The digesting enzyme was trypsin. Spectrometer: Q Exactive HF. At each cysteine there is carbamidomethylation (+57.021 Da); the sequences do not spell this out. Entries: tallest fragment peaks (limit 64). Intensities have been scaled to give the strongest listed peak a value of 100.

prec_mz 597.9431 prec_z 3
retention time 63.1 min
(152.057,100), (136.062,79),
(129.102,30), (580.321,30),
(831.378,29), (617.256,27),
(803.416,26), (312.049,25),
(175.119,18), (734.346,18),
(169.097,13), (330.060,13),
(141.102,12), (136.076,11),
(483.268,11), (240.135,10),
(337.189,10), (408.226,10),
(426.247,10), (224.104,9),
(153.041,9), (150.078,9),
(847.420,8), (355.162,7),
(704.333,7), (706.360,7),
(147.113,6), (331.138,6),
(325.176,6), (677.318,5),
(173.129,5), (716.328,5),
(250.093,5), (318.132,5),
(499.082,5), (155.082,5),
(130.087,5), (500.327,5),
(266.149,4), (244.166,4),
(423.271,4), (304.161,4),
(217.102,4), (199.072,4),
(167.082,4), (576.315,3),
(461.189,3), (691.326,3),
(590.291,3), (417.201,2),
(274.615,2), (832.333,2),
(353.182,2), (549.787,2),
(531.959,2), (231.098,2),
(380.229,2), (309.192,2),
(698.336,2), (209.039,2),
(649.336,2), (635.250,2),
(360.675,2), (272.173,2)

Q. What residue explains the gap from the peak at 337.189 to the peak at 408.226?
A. The distance between the peaks is 71.037, which fits the residue mass of alanine (A), 71.037.

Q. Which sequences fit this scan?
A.
1. APPAAPAADEPGS[+79.9663]PGGPPR, 0.99

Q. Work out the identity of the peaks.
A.
y1 175.119
y2 272.173
y4 426.247
y5 483.268
y6 580.321
b2 169.097
b3 266.149
b4 337.189
b5 408.226
b7 576.315
y7-H3PO4 2+ 325.176
y8-H3PO4 706.360
y9-H3PO4 803.416
a2 141.102
a4 309.192
a5 380.229
internal PAA 240.135
internal PAAD 355.162

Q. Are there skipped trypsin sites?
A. Missed cleavages: none.